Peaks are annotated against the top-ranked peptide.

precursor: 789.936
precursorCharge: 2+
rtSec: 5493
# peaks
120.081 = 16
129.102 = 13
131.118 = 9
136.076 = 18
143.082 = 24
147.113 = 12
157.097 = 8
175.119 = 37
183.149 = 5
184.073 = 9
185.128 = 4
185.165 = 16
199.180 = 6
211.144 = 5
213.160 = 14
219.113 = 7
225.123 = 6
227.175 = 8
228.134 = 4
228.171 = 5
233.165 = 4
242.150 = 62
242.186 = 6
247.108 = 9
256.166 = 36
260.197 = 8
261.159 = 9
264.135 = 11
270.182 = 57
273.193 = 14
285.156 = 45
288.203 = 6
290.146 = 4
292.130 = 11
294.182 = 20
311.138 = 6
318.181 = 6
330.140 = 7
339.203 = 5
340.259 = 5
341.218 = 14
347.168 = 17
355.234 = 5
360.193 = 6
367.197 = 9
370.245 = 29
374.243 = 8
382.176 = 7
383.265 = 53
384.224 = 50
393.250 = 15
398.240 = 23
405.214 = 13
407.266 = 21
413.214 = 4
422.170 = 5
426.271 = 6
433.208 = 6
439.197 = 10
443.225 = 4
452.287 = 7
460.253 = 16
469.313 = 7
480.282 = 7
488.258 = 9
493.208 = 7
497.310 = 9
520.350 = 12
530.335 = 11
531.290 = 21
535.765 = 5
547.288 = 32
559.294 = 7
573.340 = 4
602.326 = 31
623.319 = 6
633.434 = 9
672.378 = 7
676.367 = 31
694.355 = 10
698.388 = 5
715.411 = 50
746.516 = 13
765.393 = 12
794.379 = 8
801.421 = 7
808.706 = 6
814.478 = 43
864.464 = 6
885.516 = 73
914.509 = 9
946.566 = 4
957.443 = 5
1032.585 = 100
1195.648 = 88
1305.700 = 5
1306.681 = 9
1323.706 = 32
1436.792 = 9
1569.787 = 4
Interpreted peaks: immonium F = 120.081 | immonium Y = 136.076 | b1 = 143.082 | y1 = 175.119 | internal IA = 185.128 | internal VI-CO = 185.165 | internal VI = 213.160 | internal FA = 219.113 | a2 = 228.171 | internal IQ = 242.150 | b2 = 256.166 | internal QY-CO = 264.135 | y2 = 290.146 | internal QY = 292.130 | internal YF = 311.138 | internal FAV = 318.181 | y3-NH3 = 330.140 | y3 = 347.168 | internal AVIA = 355.234 | b3-NH3 = 367.197 | internal YFA = 382.176 | b3 = 384.224 | internal IQY = 405.214 | internal QYF = 439.197 | y4-NH3 = 443.225 | y4 = 460.253 | y5 = 531.290 | b4 = 547.288 | y6 = 602.326 | b5 = 694.355 | y7-NH3 = 698.388 | y7 = 715.411 | b6 = 765.393 | y8 = 814.478 | b7 = 864.464 | y9 = 885.516 | y10 = 1032.585 | y11 = 1195.648 | y12-H2O = 1305.700 | y12-NH3 = 1306.681 | y12 = 1323.706 | y13 = 1436.792
Interpretation: (+43.01)-VIQYFAVIAAIGDR
Confidence in the match: 99%
Close rivals: none close
Mods: carbamylation on the N-terminus; Calculated mass: 1577.8566 Da; Explained intensity: 59%; From protein: Myosin-7 (MYH7, P12883); Location: 191-204; Observed mass: 1577.857 Da; Residues whose order the peaks leave open: none
Probably co-isolated: YLAAVLEYLTAEILELAGNAAR, 3+, precursor 788.76. Ions: y5 = 488.258 | y6 = 559.294 | y7 = 672.378 | y8 = 801.421 | y9 = 914.509

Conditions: The sample comes from Homo sapiens. Conditions of this sample: clinical group: histologically normal; time: fetal; material: heart; extract: basic reversed-phase peptide fractionation; method: basic reversed-phase fractionation, LTQ Orbitrap Elite; fraction: 01. Digestion of the proteins employed trypsin. Fragmentation used: HCD.